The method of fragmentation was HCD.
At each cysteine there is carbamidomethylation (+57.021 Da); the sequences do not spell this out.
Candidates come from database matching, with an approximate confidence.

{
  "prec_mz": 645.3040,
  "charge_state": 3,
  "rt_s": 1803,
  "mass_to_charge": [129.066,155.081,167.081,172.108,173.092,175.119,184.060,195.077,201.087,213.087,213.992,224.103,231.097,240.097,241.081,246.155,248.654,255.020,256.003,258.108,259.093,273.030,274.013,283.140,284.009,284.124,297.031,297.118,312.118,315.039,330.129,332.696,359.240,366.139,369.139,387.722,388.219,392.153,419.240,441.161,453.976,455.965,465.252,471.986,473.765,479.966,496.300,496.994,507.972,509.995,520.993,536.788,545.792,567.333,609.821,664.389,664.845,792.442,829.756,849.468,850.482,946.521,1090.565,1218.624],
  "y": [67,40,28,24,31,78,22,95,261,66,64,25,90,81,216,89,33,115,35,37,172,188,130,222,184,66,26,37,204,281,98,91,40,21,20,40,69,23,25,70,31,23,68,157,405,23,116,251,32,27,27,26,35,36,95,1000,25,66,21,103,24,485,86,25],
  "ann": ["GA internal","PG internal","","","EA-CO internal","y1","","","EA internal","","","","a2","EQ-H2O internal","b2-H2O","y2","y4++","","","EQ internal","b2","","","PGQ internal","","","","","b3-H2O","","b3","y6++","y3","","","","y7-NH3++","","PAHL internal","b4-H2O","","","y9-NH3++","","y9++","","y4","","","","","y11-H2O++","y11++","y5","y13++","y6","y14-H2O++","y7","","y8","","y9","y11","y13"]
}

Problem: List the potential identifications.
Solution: EEAEEQGAGSPGQPAHLAR 99%

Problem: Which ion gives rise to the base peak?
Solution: That's y6 at m/z 664.389, in other words the last 6 residues (PAHLAR), charge 1+.